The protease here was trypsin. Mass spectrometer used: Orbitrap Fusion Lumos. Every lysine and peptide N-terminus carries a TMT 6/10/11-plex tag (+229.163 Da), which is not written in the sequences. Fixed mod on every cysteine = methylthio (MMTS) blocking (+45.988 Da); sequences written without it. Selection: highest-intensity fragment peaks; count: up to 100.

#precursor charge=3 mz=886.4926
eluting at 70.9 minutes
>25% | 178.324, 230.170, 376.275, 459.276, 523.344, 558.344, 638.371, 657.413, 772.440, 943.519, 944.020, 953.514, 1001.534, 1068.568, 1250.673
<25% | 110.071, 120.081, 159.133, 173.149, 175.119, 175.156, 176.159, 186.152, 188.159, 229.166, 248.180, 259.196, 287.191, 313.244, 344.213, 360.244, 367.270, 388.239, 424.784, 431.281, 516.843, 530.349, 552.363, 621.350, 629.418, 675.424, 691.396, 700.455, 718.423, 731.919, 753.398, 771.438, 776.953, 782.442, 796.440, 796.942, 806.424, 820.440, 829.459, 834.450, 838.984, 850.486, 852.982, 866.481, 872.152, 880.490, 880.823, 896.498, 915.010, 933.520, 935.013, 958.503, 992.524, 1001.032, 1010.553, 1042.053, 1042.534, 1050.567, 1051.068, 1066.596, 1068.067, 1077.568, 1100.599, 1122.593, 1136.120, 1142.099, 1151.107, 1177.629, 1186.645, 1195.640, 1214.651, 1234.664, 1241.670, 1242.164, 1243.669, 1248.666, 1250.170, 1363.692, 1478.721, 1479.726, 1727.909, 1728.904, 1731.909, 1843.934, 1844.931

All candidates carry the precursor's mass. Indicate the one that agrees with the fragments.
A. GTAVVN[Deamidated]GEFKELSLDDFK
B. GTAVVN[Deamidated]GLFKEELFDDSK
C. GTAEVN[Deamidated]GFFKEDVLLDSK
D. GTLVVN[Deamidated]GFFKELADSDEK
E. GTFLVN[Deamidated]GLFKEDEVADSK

A, that is, GTAVVN[Deamidated]GEFKELSLDDFK. The b and y ion matches total 28 for A, 14 for B, 5 for C, 4 for D and 4 for E.

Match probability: 99%
Explained peaks: Imm-F 120.081; cleaved tag 230.170; a1 259.196; b1 287.191; a2 360.244; y1 376.275; b2 388.239; a3 431.281; b3 459.276; y2 523.344; a4 530.349; b4 558.344; y3-NH3 621.350; a5 629.418; y3 638.371; b5 657.413; GEFK internal 691.396; b10^2 731.919; y4 753.398; b6 772.440; y9^2 776.953; b11^2 796.440; b11^2 iso1 796.942; b7 829.459; y10^2 850.486; b12^2 852.982; y5 866.481; precursor-H2O^3 880.490; precursor-NH3^3 880.823; b13^2 896.498; y11^2 915.010; y12-NH3^2 935.013; y12^2 943.519; y12^2 iso1 944.020; y6 953.514; b8 958.503; y13-NH3^2 992.524; y13^2 1001.032; y13^2 iso1 1001.534; b15^2 1010.553; y14-NH3^2 1042.053; y14^2 1050.567; y14^2 iso1 1051.068; y7 1066.596; b16^2 1068.067; b16^2 iso1 1068.568; y8-H2O 1177.629; y8 1195.640